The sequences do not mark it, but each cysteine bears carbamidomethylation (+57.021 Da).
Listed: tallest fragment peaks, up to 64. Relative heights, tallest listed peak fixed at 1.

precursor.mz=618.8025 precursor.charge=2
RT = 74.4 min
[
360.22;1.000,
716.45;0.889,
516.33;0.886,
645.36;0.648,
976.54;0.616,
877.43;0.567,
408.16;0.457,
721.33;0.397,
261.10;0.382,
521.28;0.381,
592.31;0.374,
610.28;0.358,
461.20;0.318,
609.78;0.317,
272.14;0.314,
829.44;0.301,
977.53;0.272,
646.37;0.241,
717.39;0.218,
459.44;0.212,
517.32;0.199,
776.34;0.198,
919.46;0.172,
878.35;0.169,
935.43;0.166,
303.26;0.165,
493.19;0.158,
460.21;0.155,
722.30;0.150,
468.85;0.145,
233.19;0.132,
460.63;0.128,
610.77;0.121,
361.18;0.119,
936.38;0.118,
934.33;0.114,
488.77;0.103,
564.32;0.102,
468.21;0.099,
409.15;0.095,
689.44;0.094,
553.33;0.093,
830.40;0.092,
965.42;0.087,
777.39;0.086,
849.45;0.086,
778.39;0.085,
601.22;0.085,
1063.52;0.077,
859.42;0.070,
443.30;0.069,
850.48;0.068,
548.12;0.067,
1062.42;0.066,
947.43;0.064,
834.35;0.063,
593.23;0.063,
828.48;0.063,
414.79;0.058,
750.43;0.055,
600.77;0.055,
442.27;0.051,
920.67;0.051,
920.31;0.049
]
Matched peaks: 233.19 (a2); 261.10 (b2); 303.26 (y2); 360.22 (y3); 361.18 (y3 isotope); 408.16 (b3); 409.15 (b3 isotope); 442.27 (y4-NH3); 488.77 (y9 2+); 493.19 (a4); 516.33 (y5); 517.32 (y5 isotope); 521.28 (b4); 553.33 (y10 2+); 564.32 (a5); 592.31 (b5); 593.23 (b5 isotope); 610.28 (prec-H2O 2+); 645.36 (y6); 646.37 (y6 isotope); 716.45 (y7); 717.39 (y7 isotope); 721.33 (b6); 722.30 (b6 isotope); 750.43 (a7); 778.39 (b7); 829.44 (y8); 830.40 (y8 isotope); 849.45 (a8); 859.42 (b8-H2O); 877.43 (b8); 878.35 (b8 isotope); 934.33 (b9); 976.54 (y9); 977.53 (y9 isotope); 1062.42 (b10)
Candidate: MEFLAEGVGQR [near certain]
Modified residues: none | Calculated monoisotopic mass: 1235.5969 Da | Cleavages seen: 10 of 10 | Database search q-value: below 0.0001 | Source protein: Cilia- and flagella-associated protein 45 (AB1Y20_011796, A0AB34IJ60) | Taxon: Prymnesium parvum | Observed mass: 1235.590 Da | Order not shown by the fragments: none

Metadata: Sample species: Prymnesium parvum. Recorded for this sample: strain: 12B1; material: lyophilized cell pellet; extract: tryptic peptides (urea/SDS lysate). Enzymatic digestion was performed using trypsin. Fragmentation: CID; instrument: Orbitrap Fusion. The fragment scans are low resolution (about ±0.5 m/z).